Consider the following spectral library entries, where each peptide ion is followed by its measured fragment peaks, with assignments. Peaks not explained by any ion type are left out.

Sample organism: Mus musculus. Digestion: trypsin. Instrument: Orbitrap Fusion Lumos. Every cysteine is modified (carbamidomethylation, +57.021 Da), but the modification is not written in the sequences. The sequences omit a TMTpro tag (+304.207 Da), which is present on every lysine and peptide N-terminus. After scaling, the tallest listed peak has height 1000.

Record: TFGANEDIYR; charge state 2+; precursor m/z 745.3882
- 451.269 | 1000 "y3"
- 175.120 | 713 "y1"
- 406.265 | 351 "b1"
- 321.159 | 349 "y2-NH3"
- 1039.512 | 334 "b7"
- 136.077 | 274 "Y immonium"
- 566.297 | 226 "y4"
- 1084.512 | 224 "y9"
- 305.217 | 207 "intact tag"
- 338.183 | 198 "y2"
Est. probability: 0.99

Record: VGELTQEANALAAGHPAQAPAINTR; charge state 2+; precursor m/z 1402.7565
- 1038.572 | 1000 "y10"
- 404.286 | 703 "b1"
- 671.387 | 620 "y6"
- 590.350 | 577 "b3"
- 703.437 | 354 "b4"
- 376.291 | 287 "a1"
- 1374.737 | 286 "y14"
- 305.215 | 271 "intact tag"
- 1061.580 | 260 "b7"
- 932.530 | 204 "b6"
- 1232.677 | 196 "y12"
- 1132.629 | 186 "b8"
- 804.492 | 184 "b5"
- 1246.669 | 183 "b9"
- 870.477 | 175 "y8"
- 654.369 | 157 "y6-NH3"
- 1021.551 | 157 "y10-NH3"
- 1175.656 | 152 "y11"
- 742.425 | 135 "y7"
- 175.120 | 114 "y1"
Est. probability: 0.99